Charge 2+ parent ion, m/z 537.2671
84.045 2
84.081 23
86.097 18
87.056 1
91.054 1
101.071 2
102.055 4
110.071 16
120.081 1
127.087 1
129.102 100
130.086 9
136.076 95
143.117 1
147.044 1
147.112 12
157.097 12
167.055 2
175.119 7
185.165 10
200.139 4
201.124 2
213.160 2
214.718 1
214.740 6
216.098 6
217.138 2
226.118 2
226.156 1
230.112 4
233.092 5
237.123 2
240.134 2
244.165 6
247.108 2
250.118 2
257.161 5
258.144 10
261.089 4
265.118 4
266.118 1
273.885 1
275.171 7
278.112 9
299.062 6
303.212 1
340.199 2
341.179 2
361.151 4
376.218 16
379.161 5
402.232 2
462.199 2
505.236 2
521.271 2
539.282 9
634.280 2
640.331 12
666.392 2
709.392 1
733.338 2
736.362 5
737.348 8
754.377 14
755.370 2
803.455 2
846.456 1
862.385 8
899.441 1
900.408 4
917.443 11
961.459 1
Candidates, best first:
* GVYNTYTQK 0.99
Formula: C48H72N12O16; Mass error: +0.7 ppm; Explained intensity: 73%; Bond coverage: 7 of 8; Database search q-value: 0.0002; Neutral mass: 1072.520 Da; Order not shown by the fragments: G1-V2
Peak labels:
147.11 → y1 +K
275.17 → y2 +Q
376.22 → y3 +T
539.28 → y4 +Y
640.33 → y5 +T
754.38 → y6 +N
917.44 → y7 +Y
157.10 → b2 +GV
130.09 → y1-NH3
257.16 → y2-H2O
258.14 → y2-NH3
521.27 → y4-H2O
736.36 → y6-H2O
737.35 → y6-NH3
900.41 → y7-NH3
129.10 → a2
216.10 → internal NT
230.11 → internal TQ
237.12 → internal TY-CO
247.11 → internal TY-H2O
250.12 → internal YN-CO
265.12 → internal TY
278.11 → internal YN
361.15 → internal YNT-H2O
379.16 → internal YNT
84.05 → immonium Q-NH3
84.08 → immonium K-NH3
87.06 → immonium N
101.07 → immonium Q
136.08 → immonium Y

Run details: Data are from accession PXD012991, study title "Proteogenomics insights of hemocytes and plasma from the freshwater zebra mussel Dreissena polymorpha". The sample is from Dreissena polymorpha. Digestion was done with trypsin. What were the spectra measured on? Q Exactive.